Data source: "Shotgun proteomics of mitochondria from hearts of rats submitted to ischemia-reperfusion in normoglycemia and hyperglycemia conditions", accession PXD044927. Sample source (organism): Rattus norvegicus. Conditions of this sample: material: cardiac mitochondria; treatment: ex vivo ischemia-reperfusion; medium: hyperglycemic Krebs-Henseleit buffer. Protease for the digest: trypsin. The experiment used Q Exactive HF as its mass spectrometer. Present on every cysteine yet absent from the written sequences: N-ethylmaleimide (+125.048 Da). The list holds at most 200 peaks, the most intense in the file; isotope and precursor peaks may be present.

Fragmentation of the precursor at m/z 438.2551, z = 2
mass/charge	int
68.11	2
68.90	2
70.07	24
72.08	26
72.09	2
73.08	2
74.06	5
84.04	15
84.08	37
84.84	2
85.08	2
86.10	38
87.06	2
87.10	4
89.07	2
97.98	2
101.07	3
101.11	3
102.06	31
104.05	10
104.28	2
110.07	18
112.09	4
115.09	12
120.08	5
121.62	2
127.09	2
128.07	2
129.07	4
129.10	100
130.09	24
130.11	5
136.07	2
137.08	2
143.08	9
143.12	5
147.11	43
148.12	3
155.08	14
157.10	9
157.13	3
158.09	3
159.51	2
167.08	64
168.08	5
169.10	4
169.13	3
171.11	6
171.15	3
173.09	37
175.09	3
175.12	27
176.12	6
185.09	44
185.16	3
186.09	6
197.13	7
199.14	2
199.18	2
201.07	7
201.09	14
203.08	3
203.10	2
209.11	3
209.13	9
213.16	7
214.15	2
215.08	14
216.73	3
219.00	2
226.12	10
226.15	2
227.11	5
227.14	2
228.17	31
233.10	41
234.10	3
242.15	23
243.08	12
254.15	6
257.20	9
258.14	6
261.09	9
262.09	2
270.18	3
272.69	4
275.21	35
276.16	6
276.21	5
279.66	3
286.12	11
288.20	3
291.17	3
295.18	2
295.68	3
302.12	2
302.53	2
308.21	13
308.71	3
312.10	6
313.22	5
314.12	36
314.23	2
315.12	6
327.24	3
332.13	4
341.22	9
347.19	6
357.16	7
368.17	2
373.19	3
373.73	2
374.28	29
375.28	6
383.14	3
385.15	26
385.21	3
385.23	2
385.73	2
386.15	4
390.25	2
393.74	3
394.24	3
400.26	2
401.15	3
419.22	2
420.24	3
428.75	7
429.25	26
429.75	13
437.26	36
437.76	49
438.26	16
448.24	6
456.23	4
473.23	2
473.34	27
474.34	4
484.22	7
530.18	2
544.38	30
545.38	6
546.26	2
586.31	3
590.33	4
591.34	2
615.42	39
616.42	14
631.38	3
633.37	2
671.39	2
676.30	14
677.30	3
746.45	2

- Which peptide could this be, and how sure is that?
  EMAAVVKK
Certainty: 0.99
Also possible: none in contention

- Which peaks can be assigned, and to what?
  imm V 72.08
imm V iso1 73.08
imm E-18 84.04
imm K-17 84.08
imm K-17 iso1 85.08
imm K 101.11
a1 102.06
imm M 104.05
y1-18 129.10
y1-17 130.09
y1-18 iso1 130.11
y1 147.11
y1 iso1 148.12
a2 233.10
a2 iso1 234.10
int. AAV 242.15
b2-18 243.08
y2-18 257.20
b2 261.09
b2 iso1 262.09
int. AVV 270.18
y5^2 272.69
y2 275.21
y2 iso1 276.21
y6^2 308.21
y6^2 iso1 308.71
b3-18 314.12
b3-18 iso1 315.12
int. VVK 327.24
b3 332.13
int. AAVV 341.22
int. MAAV 373.19
y7^2 373.73
y3 374.28
y3 iso1 375.28
b4-18 385.15
precursor-18^2 429.25
precursor-18^2 iso1 429.75
y4 473.34
y4 iso1 474.34
b5-18 484.22
y5 544.38
y5 iso1 545.38
y6 615.42
y6 iso1 616.42

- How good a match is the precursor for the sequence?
  The theoretical value, m/z 438.2546, yields a relative error of +1.2 ppm.

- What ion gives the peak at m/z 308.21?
  The ion observed at m/z 308.21 is y6^2. It represents the last 6 residues (AAVVKK), charge 2+.

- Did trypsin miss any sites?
  Yes, 1; the enzyme did not cut after K7.

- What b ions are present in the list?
  b2 and b3.